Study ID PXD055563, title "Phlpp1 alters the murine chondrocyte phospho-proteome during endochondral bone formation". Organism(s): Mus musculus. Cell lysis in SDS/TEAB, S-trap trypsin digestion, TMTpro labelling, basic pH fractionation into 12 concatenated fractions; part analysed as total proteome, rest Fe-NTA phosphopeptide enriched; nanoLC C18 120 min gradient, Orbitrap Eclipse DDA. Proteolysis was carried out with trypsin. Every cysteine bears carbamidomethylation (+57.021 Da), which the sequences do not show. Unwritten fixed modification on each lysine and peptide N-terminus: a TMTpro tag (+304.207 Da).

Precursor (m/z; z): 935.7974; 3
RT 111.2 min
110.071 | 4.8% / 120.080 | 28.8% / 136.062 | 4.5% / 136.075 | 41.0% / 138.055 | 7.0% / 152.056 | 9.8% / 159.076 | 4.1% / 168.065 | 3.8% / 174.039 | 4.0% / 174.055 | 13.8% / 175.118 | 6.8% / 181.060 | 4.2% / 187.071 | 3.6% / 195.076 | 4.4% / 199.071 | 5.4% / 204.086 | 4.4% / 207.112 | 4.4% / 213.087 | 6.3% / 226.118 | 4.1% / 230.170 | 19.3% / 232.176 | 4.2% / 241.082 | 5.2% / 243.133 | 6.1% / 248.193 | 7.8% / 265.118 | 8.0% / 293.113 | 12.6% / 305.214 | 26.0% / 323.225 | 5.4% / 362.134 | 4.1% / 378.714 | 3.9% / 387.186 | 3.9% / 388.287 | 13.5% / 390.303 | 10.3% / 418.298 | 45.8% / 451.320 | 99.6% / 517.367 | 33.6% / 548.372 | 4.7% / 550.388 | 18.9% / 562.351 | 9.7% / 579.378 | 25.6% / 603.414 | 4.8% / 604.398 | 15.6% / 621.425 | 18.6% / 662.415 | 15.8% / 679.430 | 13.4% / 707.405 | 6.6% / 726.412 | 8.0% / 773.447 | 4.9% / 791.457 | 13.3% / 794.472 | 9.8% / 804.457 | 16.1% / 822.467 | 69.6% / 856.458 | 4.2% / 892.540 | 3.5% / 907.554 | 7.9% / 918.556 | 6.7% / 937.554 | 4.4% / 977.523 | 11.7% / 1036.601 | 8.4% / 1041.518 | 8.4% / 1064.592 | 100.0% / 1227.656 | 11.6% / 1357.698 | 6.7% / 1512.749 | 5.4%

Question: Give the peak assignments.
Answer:
- immonium F, 120.080
- immonium Y, 136.075
- int(GE-28), 159.076
- int(GE), 187.071
- int(LE), 243.133
- int(EY-28), 265.118
- int(EY), 293.113
- intact tag, 305.214
- a1, 390.303
- b1, 418.298
- y1, 451.320
- b2, 517.367
- y2-17, 562.351
- y2, 579.378
- b3, 604.398
- y3-64, 662.415
- y3, 726.412
- y4-64, 791.457
- a4, 794.472
- b4-18, 804.457
- b4, 822.467
- y6-64, 977.523
- a6, 1036.601
- y6, 1041.518
- b6, 1064.592
- b7, 1227.656
- b10-18, 1512.749

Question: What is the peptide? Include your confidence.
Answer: IVSW[Dioxidation]LEYESSFSGEEM[Oxidation]QK
Certainty: 90%

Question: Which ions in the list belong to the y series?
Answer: y1, y2, y3 and y6.

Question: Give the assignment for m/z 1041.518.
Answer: m/z 1041.518 represents y6, namely the last 6 residues (GEEMQK), charge 1+.